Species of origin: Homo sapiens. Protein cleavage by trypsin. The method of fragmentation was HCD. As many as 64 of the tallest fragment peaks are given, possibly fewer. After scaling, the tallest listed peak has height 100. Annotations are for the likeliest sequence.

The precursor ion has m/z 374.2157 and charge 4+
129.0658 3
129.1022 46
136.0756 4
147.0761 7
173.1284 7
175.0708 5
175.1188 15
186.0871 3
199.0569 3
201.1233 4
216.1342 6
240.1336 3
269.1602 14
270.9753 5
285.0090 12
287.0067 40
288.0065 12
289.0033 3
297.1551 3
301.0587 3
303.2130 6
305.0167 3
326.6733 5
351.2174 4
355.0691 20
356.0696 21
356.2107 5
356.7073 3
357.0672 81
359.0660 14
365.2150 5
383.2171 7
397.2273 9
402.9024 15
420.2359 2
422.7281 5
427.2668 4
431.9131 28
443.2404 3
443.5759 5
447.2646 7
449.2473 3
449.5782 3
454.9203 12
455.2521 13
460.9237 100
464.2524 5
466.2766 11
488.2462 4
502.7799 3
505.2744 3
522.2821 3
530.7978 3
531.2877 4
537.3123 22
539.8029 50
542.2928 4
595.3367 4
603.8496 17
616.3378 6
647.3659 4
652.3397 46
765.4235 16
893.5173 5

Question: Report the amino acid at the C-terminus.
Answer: Residue: arginine (R).

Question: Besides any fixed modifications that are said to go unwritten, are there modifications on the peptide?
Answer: Modifications to report: none.

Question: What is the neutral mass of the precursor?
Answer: First m/z − 1.00728, then × 4: 1492.834 Da.

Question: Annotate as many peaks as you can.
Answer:
y_1+ 175.1188
y_2+ 303.2130
y_3+ 466.2766
y_4+ 537.3123
y_4++ 269.1602
y_5+ 652.3397
y_5++ 326.6733
y_6+ 765.4235
y_6++ 383.2171
y_7+ 893.5173
y_7++ 447.2646
y_9++ 539.8029
y_10++ 603.8496
y_10+++ 402.9024
y_11++ 647.3659
y_11+++ 431.9131
y_12+++ 460.9237
b_2+ 201.1233
b_7++ 365.2150
y_3-NH3+ 449.2473
y_8-NH3++ 502.7799
y_9-H2O++ 530.7978
y_9-NH3++ 531.2877
y_10-NH3++ 595.3367
b_7-H2O++ 356.2107
a_2+ 173.1284
int. SS-CO 147.0761
int. SS 175.0708
int. GQ 186.0871
int. SK 216.1342
int. GQKL 427.2668
Imm-Y 136.0756

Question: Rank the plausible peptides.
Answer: LSSKGQKLDAYKR (prob. 0.99)

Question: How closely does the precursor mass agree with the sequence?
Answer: The mass error is -1.7 ppm, as the calculated m/z is 374.2163.